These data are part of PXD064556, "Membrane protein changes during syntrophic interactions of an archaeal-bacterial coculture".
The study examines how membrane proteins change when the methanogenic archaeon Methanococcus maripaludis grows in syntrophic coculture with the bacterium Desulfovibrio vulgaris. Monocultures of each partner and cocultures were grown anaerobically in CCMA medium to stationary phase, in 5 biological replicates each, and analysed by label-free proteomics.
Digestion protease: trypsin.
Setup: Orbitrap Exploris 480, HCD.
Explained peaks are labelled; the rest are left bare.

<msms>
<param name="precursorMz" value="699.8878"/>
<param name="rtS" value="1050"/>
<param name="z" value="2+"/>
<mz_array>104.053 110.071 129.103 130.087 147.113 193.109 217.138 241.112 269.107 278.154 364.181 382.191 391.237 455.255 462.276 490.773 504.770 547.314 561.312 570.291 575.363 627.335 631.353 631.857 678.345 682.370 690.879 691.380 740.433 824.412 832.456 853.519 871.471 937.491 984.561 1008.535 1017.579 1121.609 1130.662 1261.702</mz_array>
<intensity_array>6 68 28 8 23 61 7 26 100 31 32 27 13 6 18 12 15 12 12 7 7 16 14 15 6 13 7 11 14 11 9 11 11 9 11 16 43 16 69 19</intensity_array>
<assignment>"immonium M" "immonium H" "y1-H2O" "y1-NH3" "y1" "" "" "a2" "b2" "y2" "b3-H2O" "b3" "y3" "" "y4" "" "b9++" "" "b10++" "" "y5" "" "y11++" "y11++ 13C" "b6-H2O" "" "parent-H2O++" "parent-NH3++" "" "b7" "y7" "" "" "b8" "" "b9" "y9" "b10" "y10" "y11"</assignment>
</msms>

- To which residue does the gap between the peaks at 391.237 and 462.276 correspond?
  Gap: 71.039 | Match: alanine (A) | Residue mass: 71.037

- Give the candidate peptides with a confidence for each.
  HMIGKEQIALMK (firm)

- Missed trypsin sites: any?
  Missed cleavage count: 1; located after K5.

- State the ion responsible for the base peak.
  That peak, m/z 269.107, is b2: the first 2 residues (HM), charge 1+.

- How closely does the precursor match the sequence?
  The error is +6.2 ppm relative to the theoretical m/z of 699.8834.

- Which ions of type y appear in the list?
  y1, y2, y3, y4, y5, y7, y9, y10 and y11.